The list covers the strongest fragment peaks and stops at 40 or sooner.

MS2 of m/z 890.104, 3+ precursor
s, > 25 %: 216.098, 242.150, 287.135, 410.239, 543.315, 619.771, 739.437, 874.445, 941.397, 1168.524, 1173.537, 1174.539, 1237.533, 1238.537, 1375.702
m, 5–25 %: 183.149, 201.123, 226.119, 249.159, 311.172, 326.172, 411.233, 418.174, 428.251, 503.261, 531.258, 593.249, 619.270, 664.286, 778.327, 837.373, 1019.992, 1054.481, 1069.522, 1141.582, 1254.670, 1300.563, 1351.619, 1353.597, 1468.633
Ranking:
  NTAMLVCSTPQFPHGVMDPVPEVAK, 90%
Formula: C117H186N30O35S3
Calculated monoisotopic mass: 2667.2859 Da
Share of listed intensity explained: 38%
Bonds covered: 10 of 24
Protein match: Sphingosine-1-phosphate lyase 1 (Sgpl1, Q8R0X7)
Protein's organism: Mus musculus
Annotated peaks:
| m/z | ion |
|---|---|
| 201.123 | y2-NH3 |
| 216.098 | b2 |
| 287.135 | b3 |
| 326.172 | int. VPE |
| 418.174 | b4 |
| 428.251 | y4-H2O |
| 503.261 | a5 |
| 531.258 | b5 |
| 543.315 | y5 |
| 739.437 | y7 |
| 874.445 | y16++ |
| 1019.992 | y19++ |
| 1054.481 | b20-H2O++ |
| 1069.522 | y20++ |
| 1141.582 | y11 |
| 1375.702 | y13 |

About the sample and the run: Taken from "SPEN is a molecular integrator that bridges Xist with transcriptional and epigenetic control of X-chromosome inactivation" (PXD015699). Derived from Mus musculus. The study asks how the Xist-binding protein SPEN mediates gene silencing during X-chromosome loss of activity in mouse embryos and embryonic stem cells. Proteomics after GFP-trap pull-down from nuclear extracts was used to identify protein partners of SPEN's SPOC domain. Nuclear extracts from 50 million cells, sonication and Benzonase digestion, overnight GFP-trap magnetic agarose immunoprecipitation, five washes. Enzymatic digestion was performed using trypsin. The instrument was Q Exactive HF-X, and the fragmentation method was HCD.